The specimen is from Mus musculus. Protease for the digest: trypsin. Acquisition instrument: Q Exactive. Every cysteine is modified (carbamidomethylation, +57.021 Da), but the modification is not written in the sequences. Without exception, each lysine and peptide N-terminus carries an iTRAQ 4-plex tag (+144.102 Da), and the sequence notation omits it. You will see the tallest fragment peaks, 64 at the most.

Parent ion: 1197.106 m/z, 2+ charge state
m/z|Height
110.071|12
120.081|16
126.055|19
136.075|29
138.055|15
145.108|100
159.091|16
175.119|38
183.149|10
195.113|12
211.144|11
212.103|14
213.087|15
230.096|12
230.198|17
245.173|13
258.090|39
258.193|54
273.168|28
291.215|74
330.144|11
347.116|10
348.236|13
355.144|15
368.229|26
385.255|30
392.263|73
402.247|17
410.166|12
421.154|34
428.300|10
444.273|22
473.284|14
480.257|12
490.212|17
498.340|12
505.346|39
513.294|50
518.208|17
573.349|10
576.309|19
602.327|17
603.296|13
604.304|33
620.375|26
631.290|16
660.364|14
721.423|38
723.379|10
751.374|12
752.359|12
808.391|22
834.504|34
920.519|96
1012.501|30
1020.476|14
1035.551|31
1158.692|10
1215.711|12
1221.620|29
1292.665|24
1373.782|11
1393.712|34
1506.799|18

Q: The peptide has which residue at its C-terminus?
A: R, arginine.

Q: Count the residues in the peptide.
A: Length: 19 residues.

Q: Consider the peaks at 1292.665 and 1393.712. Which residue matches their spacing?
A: Subtraction gives 101.047, which matches the residue mass of threonine (T) (101.048).

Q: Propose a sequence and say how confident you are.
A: QPPPCYLTAWDSSTFLPLR
P(correct): 0.99

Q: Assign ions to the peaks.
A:
m/z 145.108: whole tag
m/z 920.519: y8
m/z 175.119: y1
m/z 1393.712: y12
m/z 421.154: internal PCY
m/z 1035.551: y9
m/z 1012.501: y17^2+
m/z 385.255: y3
m/z 136.075: immonium Y
m/z 1221.620: y10
m/z 273.168: b1
m/z 368.229: y3-NH3
m/z 1292.665: y11
m/z 1506.799: y13
m/z 518.208: internal PPCY
m/z 159.091: immonium W
m/z 631.290: internal PPCYL
m/z 120.081: immonium F
m/z 355.144: internal PPC
m/z 245.173: a1
m/z 498.340: y4

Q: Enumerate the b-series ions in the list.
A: b1.